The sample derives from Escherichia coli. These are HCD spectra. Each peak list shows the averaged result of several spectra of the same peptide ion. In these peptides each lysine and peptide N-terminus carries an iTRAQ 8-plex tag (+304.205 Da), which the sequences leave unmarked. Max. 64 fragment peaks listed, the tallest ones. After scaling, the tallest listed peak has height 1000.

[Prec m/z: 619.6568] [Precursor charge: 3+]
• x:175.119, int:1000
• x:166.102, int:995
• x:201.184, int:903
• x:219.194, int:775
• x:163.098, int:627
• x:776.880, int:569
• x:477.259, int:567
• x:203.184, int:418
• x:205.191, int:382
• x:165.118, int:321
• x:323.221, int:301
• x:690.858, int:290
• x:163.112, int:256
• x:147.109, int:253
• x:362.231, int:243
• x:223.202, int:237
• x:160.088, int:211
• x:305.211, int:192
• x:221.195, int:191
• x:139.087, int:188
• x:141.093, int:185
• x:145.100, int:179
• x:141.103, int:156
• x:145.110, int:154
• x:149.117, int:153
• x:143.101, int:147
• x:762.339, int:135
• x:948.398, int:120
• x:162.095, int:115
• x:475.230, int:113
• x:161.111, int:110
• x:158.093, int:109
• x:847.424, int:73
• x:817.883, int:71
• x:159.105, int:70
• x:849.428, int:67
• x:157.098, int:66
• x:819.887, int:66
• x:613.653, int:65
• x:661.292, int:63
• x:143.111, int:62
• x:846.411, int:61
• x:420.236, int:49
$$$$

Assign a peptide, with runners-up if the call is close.
GDKGETGEQGDR
Reliability: 0.99
Not ruled out: nothing close

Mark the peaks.
m/z 175.12: y1
m/z 477.26: b2
m/z 690.86: y10^2
m/z 362.23: b1
m/z 305.21: whole tag
m/z 762.34: y7
m/z 948.40: y9
m/z 475.23: y4
m/z 158.09: y1-NH3
m/z 613.65: precursor-H2O^3
m/z 661.29: y6

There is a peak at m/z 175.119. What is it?
You are looking at y1 at m/z 175.119, which corresponds to the last residue (R), charge 1+.

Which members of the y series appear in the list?
y1, y4, y6, y7, y9 and y10.